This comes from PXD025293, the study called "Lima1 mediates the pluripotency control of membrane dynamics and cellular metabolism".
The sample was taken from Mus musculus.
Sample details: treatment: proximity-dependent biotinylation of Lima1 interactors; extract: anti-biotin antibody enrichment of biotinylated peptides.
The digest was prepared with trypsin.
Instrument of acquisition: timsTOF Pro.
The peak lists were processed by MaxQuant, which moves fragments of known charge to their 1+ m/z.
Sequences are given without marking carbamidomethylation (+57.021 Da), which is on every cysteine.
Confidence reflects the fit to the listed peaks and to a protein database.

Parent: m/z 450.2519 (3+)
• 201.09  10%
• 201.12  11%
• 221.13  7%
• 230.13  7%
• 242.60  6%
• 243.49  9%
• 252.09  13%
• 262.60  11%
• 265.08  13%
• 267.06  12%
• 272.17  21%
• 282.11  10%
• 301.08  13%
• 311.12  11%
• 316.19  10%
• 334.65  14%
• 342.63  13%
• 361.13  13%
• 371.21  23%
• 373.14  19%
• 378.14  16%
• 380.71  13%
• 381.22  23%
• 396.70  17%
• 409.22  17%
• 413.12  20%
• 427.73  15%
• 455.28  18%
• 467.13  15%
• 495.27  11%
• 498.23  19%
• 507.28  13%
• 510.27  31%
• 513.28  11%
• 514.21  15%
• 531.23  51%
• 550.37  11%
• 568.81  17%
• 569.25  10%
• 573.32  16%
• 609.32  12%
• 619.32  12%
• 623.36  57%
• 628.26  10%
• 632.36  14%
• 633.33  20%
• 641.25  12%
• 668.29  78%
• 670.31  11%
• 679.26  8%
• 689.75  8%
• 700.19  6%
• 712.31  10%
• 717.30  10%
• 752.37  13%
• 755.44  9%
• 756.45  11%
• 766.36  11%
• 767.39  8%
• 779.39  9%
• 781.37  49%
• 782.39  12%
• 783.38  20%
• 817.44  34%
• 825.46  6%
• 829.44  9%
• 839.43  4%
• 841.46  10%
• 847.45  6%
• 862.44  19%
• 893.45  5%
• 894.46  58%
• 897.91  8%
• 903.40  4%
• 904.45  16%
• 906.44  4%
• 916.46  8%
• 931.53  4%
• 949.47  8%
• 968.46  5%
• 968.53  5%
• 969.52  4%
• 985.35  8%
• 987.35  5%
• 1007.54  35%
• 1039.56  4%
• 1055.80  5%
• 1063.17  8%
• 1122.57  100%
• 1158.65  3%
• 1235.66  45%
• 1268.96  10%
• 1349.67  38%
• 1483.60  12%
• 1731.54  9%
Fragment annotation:
| m/z | ion |
|---|---|
| 371.21 | y3 |
| 531.23 | y4 |
| 668.29 | y5 |
| 334.65 | y5++ |
| 781.37 | y6 |
| 894.46 | y7 |
| 1007.54 | y8 |
| 1122.57 | y9 |
| 1235.66 | y10 |
| 455.28 | b4 |
| 514.21 | y4-NH3 |
| 495.27 | y8-H2O++ |
| 609.32 | y10-H2O++ |
Leading candidate: IIDLLLHCHSK
Match confidence: confident
Lower-ranked matches: none
Modifications: only the fixed ones; Bonds covered: 8 of 10; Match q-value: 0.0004; Protein's organism: Mus musculus; Measured neutral mass: 1347.734 Da; Peptide ends: one end was not made by the enzyme